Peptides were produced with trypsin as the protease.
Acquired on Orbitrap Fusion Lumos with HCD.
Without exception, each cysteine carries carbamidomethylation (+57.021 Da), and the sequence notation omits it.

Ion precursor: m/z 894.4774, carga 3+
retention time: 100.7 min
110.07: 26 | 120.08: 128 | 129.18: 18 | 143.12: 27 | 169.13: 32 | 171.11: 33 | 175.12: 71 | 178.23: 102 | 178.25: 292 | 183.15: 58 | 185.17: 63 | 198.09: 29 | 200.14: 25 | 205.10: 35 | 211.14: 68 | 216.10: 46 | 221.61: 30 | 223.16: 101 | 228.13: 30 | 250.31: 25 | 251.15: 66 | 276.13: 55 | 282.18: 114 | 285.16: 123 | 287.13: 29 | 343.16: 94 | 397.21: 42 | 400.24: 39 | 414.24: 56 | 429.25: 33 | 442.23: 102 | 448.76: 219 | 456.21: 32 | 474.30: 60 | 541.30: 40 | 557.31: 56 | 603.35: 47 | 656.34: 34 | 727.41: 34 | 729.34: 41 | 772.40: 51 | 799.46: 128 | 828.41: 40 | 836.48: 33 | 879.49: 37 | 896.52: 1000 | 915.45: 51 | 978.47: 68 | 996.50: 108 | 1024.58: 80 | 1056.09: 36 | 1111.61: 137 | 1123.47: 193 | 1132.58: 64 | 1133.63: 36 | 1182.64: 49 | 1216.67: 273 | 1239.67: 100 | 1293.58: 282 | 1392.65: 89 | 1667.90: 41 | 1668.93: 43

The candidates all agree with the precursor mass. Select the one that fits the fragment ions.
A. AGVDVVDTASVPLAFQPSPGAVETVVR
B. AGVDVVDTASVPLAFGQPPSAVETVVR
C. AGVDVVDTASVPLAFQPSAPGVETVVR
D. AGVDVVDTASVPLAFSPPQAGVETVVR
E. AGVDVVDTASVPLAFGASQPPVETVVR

E; AGVDVVDTASVPLAFGASQPPVETVVR. The b and y ion matches total 12 for A, 12 for B, 12 for C, 11 for D and 18 for E.

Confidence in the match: confident, 99%
What each peak is: 120.08 = imm F | 175.12 = y(1) | 183.15 = int(PL-CO) | 198.09 = int(SQ-H2O) | 200.14 = a(3) | 205.10 = int(FG) | 211.14 = int(PL) | 216.10 = int(SQ) | 228.13 = b(3) | 276.13 = int(AFG) | 282.18 = int(PLA) | 287.13 = int(ASQ) | 343.16 = b(4) | 400.24 = y(7)²⁺ | 414.24 = a(5) | 442.23 = b(5) | 448.76 = y(8)²⁺ | 474.30 = y(4) | 541.30 = b(6) | 557.31 = int(PLAFGA) | 603.35 = y(5) | 799.46 = y(7) | 828.41 = b(9) | 879.49 = y(8)-NH3 | 896.52 = y(8) | 915.45 = b(10) | 996.50 = b(11)-H2O | 1024.58 = y(9) | 1111.61 = y(10) | 1182.64 = y(11) | 1239.67 = y(12) | 1667.90 = y(16)